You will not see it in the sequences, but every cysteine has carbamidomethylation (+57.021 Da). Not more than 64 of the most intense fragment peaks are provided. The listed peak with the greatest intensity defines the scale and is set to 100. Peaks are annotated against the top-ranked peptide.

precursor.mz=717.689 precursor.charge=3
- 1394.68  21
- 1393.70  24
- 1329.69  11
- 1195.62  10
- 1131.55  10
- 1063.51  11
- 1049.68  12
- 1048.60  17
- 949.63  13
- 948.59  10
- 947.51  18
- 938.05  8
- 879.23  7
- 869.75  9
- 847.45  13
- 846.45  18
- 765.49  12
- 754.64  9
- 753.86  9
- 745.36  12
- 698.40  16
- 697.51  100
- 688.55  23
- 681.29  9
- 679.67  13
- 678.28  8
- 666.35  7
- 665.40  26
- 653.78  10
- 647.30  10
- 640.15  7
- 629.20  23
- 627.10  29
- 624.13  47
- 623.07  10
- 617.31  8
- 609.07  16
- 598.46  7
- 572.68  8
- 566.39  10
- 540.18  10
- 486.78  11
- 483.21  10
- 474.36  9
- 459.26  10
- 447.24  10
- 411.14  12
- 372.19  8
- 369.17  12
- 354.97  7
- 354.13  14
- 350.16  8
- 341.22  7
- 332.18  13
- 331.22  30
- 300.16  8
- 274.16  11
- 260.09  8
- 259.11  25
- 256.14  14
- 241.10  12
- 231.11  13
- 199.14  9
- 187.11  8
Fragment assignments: 331.22 -> y3 +PSK | 459.26 -> y4 +K | 846.45 -> y8 | 947.51 -> y9 +T | 474.36 -> y9++ | 1048.60 -> y10 +T | 350.16 -> y10+++ | 1195.62 -> y11 +M[Oxidation] | 598.46 -> y11++ | 1393.70 -> y13 +PT | 697.51 -> y13++ | 753.86 -> y14++ +L | 259.11 -> b2 +EE | 372.19 -> b3 +L | 653.78 -> b12++ | 938.05 -> y18-H2O++ | 241.10 -> b2-H2O | 354.13 -> b3-H2O | 411.14 -> b4-H2O | 540.18 -> b5-H2O | 231.11 -> a2 | 617.31 -> a6 | 745.36 -> y7 or b14-H2O++ | 948.59 -> y9 13C | 1049.68 -> y10 13C | 1394.68 -> y13 13C
Interpretation: EELGESLPTM[Oxidation]TTTTNAKPSK
Confidence in the match: 0.99
Backbone bonds with an ion: 10 of 19; Neutral mass: 2150.045 Da

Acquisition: Derived from Arabidopsis thaliana. The sample: treatment: CLE45 peptide; material: roots; dose: 20 nM; time: 3 h treatment; extract: anti-GFP immunoprecipitate, gel lane 15-250 kDa. Protease used: trypsin. Analysis was carried out on Orbitrap Fusion. MS2 resolution: low (0.5 m/z tolerance).